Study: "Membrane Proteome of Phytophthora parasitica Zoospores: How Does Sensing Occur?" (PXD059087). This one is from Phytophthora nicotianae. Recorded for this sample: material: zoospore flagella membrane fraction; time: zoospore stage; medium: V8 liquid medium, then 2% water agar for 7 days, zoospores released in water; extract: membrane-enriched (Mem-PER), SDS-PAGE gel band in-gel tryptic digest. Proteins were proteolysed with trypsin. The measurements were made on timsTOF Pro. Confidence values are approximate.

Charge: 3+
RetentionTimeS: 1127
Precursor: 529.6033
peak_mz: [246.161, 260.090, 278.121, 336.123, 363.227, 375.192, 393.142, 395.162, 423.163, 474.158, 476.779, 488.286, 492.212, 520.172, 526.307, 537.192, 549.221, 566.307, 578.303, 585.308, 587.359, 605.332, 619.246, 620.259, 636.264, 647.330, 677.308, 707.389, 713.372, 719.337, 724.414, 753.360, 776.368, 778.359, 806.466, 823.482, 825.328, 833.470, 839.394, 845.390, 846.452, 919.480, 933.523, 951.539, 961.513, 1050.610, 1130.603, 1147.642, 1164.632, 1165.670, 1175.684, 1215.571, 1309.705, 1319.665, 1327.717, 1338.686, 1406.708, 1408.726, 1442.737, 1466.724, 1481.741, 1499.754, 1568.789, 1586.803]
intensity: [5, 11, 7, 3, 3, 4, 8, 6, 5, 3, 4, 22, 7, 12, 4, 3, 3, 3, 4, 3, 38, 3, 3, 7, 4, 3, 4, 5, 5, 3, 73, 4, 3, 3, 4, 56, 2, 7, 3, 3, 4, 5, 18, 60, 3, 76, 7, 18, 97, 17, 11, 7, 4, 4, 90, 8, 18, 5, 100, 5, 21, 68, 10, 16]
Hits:
  SGDYNVQVHVIEAR, 99%
Error: +2.0 ppm
Matched intensity: 81%
Cleavages seen: 11 of 13
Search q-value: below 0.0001
What each peak is:
375.192  y3
488.286  y4
587.359  y5
724.414  y6
823.482  y7
951.539  y8
1050.610  y9
1164.632  y10
1327.717  y11
1442.737  y12
1499.754  y13
260.090  b3
537.192  b5
636.264  b6
707.389  y6-NH3
806.466  y7-NH3
933.523  y8-H2O
1147.642  y10-NH3
1309.705  y11-H2O
713.372  y12-NH3++
1481.741  y13-H2O
520.172  b5-NH3
619.246  b6-NH3
845.390  b8-H2O
492.212  b9-NH3++
1586.803  prec
336.123  GDY internal
393.142  DYN internal